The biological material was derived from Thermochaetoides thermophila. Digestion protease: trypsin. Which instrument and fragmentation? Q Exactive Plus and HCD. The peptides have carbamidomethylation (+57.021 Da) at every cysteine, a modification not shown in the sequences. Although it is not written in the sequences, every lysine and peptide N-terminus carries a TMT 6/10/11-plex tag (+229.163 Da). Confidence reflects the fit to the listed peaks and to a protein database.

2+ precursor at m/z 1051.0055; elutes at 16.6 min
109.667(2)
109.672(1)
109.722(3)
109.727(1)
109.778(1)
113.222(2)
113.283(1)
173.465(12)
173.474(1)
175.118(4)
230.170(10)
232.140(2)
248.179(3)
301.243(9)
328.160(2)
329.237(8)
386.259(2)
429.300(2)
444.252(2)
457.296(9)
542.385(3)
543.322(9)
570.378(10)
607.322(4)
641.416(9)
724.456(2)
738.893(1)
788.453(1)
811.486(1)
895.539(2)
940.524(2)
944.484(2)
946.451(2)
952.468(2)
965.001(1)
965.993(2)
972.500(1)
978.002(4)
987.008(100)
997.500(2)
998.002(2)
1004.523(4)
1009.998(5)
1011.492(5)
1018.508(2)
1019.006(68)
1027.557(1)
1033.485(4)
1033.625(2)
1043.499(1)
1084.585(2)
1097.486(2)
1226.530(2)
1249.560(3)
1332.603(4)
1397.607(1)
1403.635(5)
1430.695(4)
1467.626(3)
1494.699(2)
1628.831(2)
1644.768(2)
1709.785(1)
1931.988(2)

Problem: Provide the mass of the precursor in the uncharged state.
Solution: Result 2099.996 Da; calc: (m/z − 1.00728) × 2.

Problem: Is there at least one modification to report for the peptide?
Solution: Yes, list oxidation on M6 and oxidation on M18.

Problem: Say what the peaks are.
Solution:
prec-64^2+ 1019.006
b4 570.378
whole tag 230.170
y5-64 543.322
b5 641.416
a1 301.243
b3 457.296
b1 329.237
b14-64 1430.695
y11-64 1033.485
y5 607.322
y1 175.118
b8 1004.523
a4 542.385
y13-64 1249.560
y15-64 1467.626
b2 386.259
b8-64 940.524
a3 429.300
b6-64 724.456
b10-64 1084.585
y12 1226.530
b14 1494.699
y10-64 946.451
y4-64 444.252
y11 1097.486
b16-64 1628.831
b6 788.453
b9-64 1027.557
b7-64 811.486

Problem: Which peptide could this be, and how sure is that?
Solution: VGALAM(+15.99)SESGSGSDVVSM(+15.99)R (0.99)

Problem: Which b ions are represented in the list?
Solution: b1, b2, b3, b4, b5, b6, b8 and b14.

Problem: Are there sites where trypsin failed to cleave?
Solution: Zero missed sites.

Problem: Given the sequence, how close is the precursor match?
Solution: The calculated m/z comes out at 1051.0088, for an error of -3.1 ppm.